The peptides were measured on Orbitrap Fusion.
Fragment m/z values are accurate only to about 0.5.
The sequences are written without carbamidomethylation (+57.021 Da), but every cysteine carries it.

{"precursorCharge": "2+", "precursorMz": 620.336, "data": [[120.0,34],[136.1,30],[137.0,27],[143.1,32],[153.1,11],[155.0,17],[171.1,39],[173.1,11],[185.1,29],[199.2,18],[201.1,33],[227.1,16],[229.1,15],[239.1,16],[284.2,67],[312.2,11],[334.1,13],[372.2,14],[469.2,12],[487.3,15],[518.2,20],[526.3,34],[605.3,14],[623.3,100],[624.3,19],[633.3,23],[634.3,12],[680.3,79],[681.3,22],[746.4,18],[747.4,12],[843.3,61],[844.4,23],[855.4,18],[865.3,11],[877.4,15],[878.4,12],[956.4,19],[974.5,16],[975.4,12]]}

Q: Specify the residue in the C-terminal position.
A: Lysine (K)

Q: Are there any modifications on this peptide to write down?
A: Yes, specifically a heavy SILAC label on K12.

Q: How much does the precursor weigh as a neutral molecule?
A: 1238.657 Da, i.e. (m/z − 1.00728) × 2.

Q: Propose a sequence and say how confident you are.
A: GILLYGPPGCGK[Label:13C(6)15N(2)] (prob. 0.99)

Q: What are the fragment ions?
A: y1 (155.0); y3 (372.2); y5 (526.3); y6 (623.3); y6++ (312.2); y7 (680.3); y8 (843.3); y9 (956.4); b2 (171.1); b3 (284.2); b2-H2O (153.1); a2 (143.1); Y immonium (136.1); y6 isotope (624.3); y7 isotope (681.3); y8 isotope (844.4)

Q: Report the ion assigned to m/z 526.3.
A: m/z 526.3 = y5; the last 5 residues (PGCGK), charge 1+.

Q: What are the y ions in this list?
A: y1, y3, y5, y6, y7, y8 and y9.

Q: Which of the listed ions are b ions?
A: b2 and b3.

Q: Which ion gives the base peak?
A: The peak at m/z 623.3 is y6: the last 6 residues (PPGCGK), charge 1+.